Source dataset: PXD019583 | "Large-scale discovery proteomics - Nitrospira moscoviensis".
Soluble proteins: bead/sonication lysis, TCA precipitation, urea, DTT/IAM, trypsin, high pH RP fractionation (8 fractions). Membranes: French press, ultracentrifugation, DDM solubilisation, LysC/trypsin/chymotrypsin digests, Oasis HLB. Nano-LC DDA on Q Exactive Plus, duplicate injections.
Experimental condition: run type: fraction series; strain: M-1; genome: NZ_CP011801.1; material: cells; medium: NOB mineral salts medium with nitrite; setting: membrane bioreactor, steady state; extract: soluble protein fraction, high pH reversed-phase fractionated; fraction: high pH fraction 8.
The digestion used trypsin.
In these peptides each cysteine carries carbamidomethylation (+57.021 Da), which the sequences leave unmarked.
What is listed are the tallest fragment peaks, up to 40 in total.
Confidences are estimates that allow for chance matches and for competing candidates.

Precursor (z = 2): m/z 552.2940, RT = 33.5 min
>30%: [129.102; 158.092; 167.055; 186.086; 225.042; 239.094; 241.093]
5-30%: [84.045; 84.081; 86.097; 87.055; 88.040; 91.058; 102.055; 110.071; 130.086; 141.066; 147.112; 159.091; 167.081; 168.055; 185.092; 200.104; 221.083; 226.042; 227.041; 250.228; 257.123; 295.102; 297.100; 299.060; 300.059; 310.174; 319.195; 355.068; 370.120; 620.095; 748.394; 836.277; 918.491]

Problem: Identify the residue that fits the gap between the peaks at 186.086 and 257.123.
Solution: Gap of 71.037 observed, consistent with residue mass 71.037 for alanine (A).

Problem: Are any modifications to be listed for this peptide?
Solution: Modifications to report: none.

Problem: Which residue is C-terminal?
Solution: Lysine, symbol K.

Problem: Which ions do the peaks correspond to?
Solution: 147.112 [y1] | 319.195 [y3] | 748.394 [y7] | 918.491 [y9] | 186.086 [b2] | 257.123 [b3] | 129.102 [y1-H2O] | 130.086 [y1-NH3] | 87.055 [a1] | 158.092 [a2] | 84.081 [immonium K-NH3] | 159.091 [immonium W]

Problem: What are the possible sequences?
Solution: NAAVAAWTTAK
Match probability: 99%

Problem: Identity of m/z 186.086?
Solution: m/z 186.086: b2, the first 2 residues (NA), charge 1+.